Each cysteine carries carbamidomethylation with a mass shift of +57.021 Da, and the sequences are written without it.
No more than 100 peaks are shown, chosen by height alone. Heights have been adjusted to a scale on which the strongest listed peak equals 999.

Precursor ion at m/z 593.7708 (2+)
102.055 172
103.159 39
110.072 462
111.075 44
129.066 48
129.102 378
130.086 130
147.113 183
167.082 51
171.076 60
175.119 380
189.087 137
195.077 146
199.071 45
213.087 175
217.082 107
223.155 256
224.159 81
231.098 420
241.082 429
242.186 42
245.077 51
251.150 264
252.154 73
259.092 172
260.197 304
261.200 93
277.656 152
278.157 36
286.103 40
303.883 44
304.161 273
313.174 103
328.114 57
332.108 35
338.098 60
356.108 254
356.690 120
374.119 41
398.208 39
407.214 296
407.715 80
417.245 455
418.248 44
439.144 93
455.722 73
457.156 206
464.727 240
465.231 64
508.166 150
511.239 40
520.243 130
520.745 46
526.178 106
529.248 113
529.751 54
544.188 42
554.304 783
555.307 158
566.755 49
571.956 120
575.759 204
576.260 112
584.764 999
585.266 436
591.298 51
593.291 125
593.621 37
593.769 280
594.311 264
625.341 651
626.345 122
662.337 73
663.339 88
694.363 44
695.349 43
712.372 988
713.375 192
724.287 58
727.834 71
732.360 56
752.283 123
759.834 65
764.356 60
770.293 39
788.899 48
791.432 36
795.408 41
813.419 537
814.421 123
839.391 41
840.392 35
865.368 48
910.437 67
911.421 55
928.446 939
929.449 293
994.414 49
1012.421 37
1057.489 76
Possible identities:
1. EQ[Deamidated]DTSAHLER (very strong)
Intensity explained: 76%
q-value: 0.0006
Precursor neutral mass: 1185.527 Da
Order not fixed by the main ion series: none
Fragment assignments:
102.06	a1
110.07	immonium H
111.08	immonium H M+1
171.08	internal-TS-H2O
175.12	y1
189.09	internal-TS
199.07	internal-DT-H2O
217.08	internal-DT
223.16	internal-HL-CO
224.16	internal-HL-CO M+1
231.10	a2
241.08	b2-H2O
245.08	internal-Q[Deamidated]D
251.15	internal-HL
252.15	internal-HL M+1
259.09	b2
304.16	y2
313.17	y5²⁺
356.11	b3-H2O
356.69	y6²⁺
374.12	b3
398.21	y7-H2O²⁺
407.21	y7²⁺
407.72	y7²⁺ M+1
417.25	y3
418.25	y3 M+1
455.72	y8-H2O²⁺
457.16	b4-H2O
464.73	y8²⁺
465.23	y8²⁺ M+1
520.24	y9-H2O²⁺
520.75	y9-H2O²⁺ M+1
529.25	y9²⁺
529.75	y9²⁺ M+1
544.19	b5-H2O
554.30	y4
555.31	y4 M+1
584.76	prec-H2O²⁺
585.27	prec-H2O²⁺ M+1
593.77	prec²⁺
625.34	y5
626.35	y5 M+1
694.36	y6-H2O
695.35	y6-NH3
712.37	y6
713.38	y6 M+1
752.28	b7-H2O
770.29	b7
795.41	y7-H2O
813.42	y7
814.42	y7 M+1
865.37	b8-H2O
910.44	y8-H2O
911.42	y8-NH3
928.45	y8
929.45	y8 M+1
994.41	b9-H2O
1012.42	b9
1057.49	y9

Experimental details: The sample was prepared from Homo sapiens. Sample conditions: material: right atrium biopsy; clinical group: mitral valve regurgitation; fraction: 5. Protease for the digest: trypsin. Note that the data were acquired on Q Exactive with HCD fragmentation.